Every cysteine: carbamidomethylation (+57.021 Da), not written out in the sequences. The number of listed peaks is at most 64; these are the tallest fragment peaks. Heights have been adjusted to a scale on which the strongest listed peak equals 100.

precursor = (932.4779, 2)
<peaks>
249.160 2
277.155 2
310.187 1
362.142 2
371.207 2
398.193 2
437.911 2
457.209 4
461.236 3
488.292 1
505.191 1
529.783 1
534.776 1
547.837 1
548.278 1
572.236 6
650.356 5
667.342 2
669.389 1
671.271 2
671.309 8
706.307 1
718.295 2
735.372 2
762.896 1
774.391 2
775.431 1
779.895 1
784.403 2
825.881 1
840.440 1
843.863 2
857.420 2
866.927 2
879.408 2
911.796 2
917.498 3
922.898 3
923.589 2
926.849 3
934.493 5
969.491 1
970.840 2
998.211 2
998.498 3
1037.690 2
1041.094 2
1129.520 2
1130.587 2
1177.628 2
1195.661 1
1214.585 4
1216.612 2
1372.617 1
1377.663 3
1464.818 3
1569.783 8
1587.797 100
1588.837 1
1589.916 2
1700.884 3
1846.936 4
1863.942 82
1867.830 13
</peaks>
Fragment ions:
| m/z | ion |
|---|---|
| 249.160 | a2 |
| 277.155 | b2 |
| 457.209 | y3 |
| 572.236 | y4 |
| 650.356 | b5 |
| 671.309 | y5 |
| 1214.585 | y9 |
| 1377.663 | y10 |
| 1569.783 | y12-H2O |
| 1587.797 | y12 |
| 1700.884 | y13 |
| 1863.942 | p |
Call: YLPIYSEK(+86.04)IVDM(+15.99)YK (90%)
Monoisotopic mass: 1862.9376 Da
Matched intensity: 67%
Bonds covered: 7 of 13
Protein's organism: Mus musculus
Neutral mass: 1862.941 Da
Residues whose order the peaks leave open: P3-I4, S6-I9, M12-K14

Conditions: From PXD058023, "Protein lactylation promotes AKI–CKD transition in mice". Species: Mus musculus. Experimental condition: material: kidney. The proteins had been digested by trypsin. Acquisition instrument: timsTOF Pro. Fragment m/z values are singly charged equivalents where a charge could be assigned, and as recorded otherwise.